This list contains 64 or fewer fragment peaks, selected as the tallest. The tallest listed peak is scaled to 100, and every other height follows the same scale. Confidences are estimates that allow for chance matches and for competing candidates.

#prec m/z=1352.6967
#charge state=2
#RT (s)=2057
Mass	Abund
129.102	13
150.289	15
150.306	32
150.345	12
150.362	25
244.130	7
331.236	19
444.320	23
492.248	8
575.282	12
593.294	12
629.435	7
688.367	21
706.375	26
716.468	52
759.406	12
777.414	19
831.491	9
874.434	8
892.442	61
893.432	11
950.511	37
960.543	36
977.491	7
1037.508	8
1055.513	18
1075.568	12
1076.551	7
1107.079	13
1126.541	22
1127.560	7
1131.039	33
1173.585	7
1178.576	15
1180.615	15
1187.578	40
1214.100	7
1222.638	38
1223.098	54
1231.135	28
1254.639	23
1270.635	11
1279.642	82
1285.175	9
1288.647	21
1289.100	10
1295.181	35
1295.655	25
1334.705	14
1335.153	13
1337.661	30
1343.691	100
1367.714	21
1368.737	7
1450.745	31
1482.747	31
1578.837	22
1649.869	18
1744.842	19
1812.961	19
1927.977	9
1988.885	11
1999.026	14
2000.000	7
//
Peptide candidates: {"DKTFTIADYAKLDFDEDSGKIALK": "99%"}
Mods: none
Elemental formula: C122H190N28O41
Theoretical neutral mass: 2703.3643 Da
Error: +5.4 ppm
Matched intensity: 81%
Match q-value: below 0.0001
Organism: Methanococcus maripaludis
Ion assignments:
129.102	y1-H2O
244.130	b2
331.236	y3
444.320	y4
492.248	b4
575.282	b5-H2O
593.294	b5
629.435	y6
688.367	b6-H2O
706.375	b6
716.468	y7
759.406	b7-H2O
777.414	b7
831.491	y8
874.434	b8-H2O
892.442	b8
960.543	y9
1037.508	b9-H2O
1055.513	b9
1075.568	y10
1107.079	y20^2+
1126.541	b10
1131.039	b20^2+
1178.576	b21-H2O^2+
1180.615	y21^2+
1187.578	b21^2+
1214.100	b22-H2O^2+
1222.638	y11
1223.098	b22^2+
1231.135	y22^2+
1254.639	b11
1270.635	b23-H2O^2+
1279.642	b23^2+
1295.181	y23^2+
1337.661	y12
1343.691	p-H2O^2+
1367.714	b12
1450.745	y13
1482.747	b13
1578.837	y14
1649.869	y15
1744.842	b15
1812.961	y16
1927.977	y17
1988.885	b17
1999.026	y18

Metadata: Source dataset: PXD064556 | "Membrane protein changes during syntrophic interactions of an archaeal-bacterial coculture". Species listed for the study: Nitratidesulfovibrio vulgaris str. Hildenborough and Methanococcus maripaludis S2. Experimental condition: treatment: monoculture; material: whole cells; medium: CCMA medium, anaerobic, 37 °C; time: stationary phase. The protease here was trypsin. Fragmentation: HCD; instrument: Orbitrap Exploris 480.